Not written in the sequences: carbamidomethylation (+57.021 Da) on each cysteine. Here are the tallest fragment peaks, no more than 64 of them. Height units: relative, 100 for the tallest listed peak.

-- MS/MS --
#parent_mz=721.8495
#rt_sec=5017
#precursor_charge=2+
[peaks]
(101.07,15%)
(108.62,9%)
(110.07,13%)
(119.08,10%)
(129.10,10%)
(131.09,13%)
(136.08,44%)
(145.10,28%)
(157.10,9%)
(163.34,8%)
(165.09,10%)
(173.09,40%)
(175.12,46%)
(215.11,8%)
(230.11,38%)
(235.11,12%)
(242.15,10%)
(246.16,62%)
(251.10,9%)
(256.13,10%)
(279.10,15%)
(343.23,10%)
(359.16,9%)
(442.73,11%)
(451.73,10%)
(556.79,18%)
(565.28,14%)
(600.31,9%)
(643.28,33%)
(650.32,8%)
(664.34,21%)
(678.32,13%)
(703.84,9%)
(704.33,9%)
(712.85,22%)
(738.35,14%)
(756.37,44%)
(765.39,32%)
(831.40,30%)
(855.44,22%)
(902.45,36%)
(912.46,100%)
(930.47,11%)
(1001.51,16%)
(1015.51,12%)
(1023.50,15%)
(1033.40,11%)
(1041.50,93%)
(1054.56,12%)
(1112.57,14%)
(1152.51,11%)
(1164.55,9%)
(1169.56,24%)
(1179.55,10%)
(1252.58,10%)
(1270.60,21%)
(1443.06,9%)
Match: ENSPLHTVGFDAR
Probability: 0.90
Mods: none
Calculated monoisotopic mass: 1441.6950 Da
Precursor error: -7.3 ppm
Matched intensity: 29%
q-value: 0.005
From protein: Cytochrome c oxidase subunit 12, mitochondrial (COX12, Q01519)
Position in protein: 5-17
Protein's organism: Saccharomyces cerevisiae
Cleavage: one end was not made by the enzyme
Residues whose order the peaks leave open: E1-N2, G9-D11
Peak assignments: y2 = 246.16, y1 = 175.12, y8 = 902.45, y7 = 765.39, p-18(2+) = 712.85, y6 = 664.34, y10(2+) = 556.79, y10 = 1112.57, y5 = 565.28, b6 = 678.32, imm H = 110.07, y9 = 1015.51, y8-18(2+) = 442.73, b11-18 = 1179.55, y8(2+) = 451.73, y11(2+) = 600.31

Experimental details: Sample species: Saccharomyces cerevisiae. Sample conditions: material: mitochondria. The digesting enzyme was trypsin. The peptides were measured on Orbitrap Exploris 480.